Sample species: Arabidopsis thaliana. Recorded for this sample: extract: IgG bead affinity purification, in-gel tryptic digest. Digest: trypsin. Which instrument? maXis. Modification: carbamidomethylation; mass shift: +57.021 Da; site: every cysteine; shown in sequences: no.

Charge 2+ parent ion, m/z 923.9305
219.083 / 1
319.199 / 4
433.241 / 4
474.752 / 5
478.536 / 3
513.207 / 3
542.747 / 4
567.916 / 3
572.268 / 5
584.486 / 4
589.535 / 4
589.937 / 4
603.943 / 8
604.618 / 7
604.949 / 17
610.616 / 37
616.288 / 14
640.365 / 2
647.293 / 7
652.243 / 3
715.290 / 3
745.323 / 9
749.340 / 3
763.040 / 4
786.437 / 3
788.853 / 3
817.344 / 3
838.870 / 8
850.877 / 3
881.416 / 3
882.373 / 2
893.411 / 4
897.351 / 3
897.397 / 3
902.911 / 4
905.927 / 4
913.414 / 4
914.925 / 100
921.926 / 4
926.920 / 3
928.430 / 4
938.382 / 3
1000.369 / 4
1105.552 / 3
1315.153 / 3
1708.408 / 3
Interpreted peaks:
y3 +TAK	319.199
y4 +N	433.241
y16^2	838.870
b5	572.268
b9	938.382
b16^2	850.877
y9-H2O^2	474.752
parent-H2O^2	914.925
Possible identities:
* (+42.01)-KTANDGDHGSEFLNTAK	25%
* K(+42.01)TANDGDHGSEFLNTAK	5%
* other	70%
Localization is not certain.
Precursor neutral mass: 1845.846 Da